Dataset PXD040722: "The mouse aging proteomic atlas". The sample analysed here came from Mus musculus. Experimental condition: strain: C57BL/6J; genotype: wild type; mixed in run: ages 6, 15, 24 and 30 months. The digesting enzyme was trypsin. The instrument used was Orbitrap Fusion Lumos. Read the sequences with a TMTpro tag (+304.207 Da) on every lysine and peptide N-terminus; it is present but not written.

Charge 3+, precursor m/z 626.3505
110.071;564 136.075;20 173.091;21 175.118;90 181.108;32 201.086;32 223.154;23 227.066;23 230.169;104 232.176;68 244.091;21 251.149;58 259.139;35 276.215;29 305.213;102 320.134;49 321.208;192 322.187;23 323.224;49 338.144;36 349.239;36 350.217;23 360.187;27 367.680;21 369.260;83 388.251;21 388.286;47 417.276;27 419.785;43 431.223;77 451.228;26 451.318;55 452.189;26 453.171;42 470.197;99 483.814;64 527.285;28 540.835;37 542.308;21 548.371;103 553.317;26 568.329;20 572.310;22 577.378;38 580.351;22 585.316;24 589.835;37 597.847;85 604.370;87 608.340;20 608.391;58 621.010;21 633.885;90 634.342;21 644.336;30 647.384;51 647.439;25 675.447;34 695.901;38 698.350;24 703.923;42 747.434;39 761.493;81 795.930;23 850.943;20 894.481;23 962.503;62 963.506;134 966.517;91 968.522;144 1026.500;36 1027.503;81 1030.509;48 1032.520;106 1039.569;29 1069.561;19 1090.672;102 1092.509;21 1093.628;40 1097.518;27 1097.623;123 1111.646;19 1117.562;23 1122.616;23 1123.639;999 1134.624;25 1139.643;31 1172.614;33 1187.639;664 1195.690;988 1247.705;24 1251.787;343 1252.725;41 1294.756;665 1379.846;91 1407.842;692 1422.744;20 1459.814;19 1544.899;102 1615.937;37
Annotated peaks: 470.197 = y4 | 369.260 = b1^2+ +K | 419.785 = b2^2+ +T | 483.814 = b3^2+ +Q | 540.835 = b4^2+ +N | 1195.690 = b5 +D | 1294.756 = b6 +V | 1407.842 = b7 +L | 1544.899 = b8 +H | 1615.937 = b9 +A | 244.091 = y2-H2O | 452.189 = y4-H2O | 453.171 = y4-NH3 | 589.835 = b5-NH3^2+ | 1379.846 = a7 | 320.134 = int. HAE-H2O | 322.187 = int. LHA | 338.144 = int. HAE | 350.217 = int. VLH | 451.228 = int. LHAE | 110.071 = immonium H | 305.213 = tag ion
Best candidate: KTQNDVLHAEN (confidence 0.99)
PTMs: only the fixed ones
Molecular formula: C68[13C]14H135N19[15N]4O26
Calculated monoisotopic mass: 1876.0300 Da
Intensity explained: 41%
Bond coverage: 9 of 10
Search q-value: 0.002
Source protein: Radixin (Rdx, P26043)
Residues: 544-554
Protein's organism: Mus musculus
Cleavage: one end was not made by the enzyme
Order not shown by the fragments: E10-N11